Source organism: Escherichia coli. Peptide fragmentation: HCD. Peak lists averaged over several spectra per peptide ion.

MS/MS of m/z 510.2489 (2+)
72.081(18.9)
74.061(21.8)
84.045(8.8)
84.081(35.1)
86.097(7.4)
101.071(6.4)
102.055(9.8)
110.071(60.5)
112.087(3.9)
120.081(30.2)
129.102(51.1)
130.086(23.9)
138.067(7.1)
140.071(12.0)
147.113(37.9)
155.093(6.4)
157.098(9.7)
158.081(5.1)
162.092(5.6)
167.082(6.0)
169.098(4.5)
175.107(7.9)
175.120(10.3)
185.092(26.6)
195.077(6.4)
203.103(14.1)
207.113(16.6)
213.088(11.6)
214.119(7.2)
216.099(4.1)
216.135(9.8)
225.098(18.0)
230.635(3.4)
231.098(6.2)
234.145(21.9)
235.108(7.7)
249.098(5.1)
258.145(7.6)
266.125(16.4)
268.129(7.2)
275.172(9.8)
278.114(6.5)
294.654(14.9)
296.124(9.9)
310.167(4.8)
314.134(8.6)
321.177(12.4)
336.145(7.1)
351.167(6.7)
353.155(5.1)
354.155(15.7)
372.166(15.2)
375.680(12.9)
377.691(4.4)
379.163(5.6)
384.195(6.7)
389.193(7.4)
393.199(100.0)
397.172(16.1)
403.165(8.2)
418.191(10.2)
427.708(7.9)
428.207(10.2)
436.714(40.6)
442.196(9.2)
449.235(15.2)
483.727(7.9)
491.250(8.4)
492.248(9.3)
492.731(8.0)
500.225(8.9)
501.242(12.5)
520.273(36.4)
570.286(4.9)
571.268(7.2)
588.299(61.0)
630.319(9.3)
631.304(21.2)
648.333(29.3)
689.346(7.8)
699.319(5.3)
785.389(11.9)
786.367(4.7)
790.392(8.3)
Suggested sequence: FSHQAGASSK (99%)
PTMs: none; Molecular formula: C43H66N14O15; Calculated mass: 1018.4832 Da; Explained intensity: 58%; Backbone bonds with an ion: 8 of 9; Residues the ladder does not order: G6-A7
What each peak is: 84.045 = imm(Q-NH3), 84.081 = imm(K-NH3), 101.071 = imm(Q), 110.071 = imm(H), 120.081 = imm(F), 129.102 = y1-H2O, 130.086 = y1-NH3, 147.113 = y1, 207.113 = a2, 216.099 = internal GAS, 216.135 = y2-H2O, 225.098 = internal SH, 234.145 = y2, 235.108 = b2, 266.125 = internal HQ, 321.177 = y3, 353.155 = internal SHQ, 354.155 = b3-H2O, 372.166 = b3, 384.195 = y8-H2O^2, 393.199 = y8^2, 427.708 = y9-H2O^2, 436.714 = y9^2, 449.235 = y5, 500.225 = b4, 501.242 = prec-H2O^2, 520.273 = y6, 571.268 = b5, 630.319 = y7-H2O, 631.304 = y7-NH3, 648.333 = y7, 699.319 = b7, 785.389 = y8